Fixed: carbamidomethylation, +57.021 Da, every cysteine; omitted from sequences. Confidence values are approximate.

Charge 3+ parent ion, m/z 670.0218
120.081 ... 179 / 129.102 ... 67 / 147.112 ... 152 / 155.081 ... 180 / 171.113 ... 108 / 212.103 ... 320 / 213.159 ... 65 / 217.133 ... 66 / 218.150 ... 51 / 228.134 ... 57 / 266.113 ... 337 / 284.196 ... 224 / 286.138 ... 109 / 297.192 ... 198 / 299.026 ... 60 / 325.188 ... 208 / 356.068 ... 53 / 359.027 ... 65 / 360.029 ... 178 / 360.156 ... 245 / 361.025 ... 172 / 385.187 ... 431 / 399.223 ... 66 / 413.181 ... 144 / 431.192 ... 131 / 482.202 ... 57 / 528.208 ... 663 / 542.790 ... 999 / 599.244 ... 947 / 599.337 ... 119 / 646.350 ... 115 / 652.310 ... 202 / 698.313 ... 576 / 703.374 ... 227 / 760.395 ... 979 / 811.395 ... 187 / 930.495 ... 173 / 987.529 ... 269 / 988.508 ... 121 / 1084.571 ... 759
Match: (pyro)-QGPFDAVILPGGLGGSNNLAK (confidence 99%)
PTMs: cyclisation to pyroglutamate on the N-terminus
Formula: C90H142N24O28
Precursor mass error: +0.5 ppm
Bond coverage: 14 of 20
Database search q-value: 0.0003
Explained peaks: 147.112: y1, 218.150: y2, 646.350: y6, 703.374: y7, 760.395: y8, 930.495: y10, 987.529: y11, 1084.571: y12, 542.790: y12++, 599.337: y13++, 266.113: b3, 413.181: b4, 528.208: b5, 599.244: b6, 698.313: b7, 811.395: b8, 129.102: y1-H2O, 385.187: a4, 155.081: int(GP), 171.113: int(AV), 212.103: int(PGG), 213.159: int(VI), 228.134: int(NL), 284.196: int(AVI), 286.138: int(DAV), 325.188: int(LPGG), 360.156: int(PFD), 399.223: int(DAVI), 431.192: int(PFDA), 120.081: F immonium

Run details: Protease: trypsin. The experiment used HCD for fragmentation.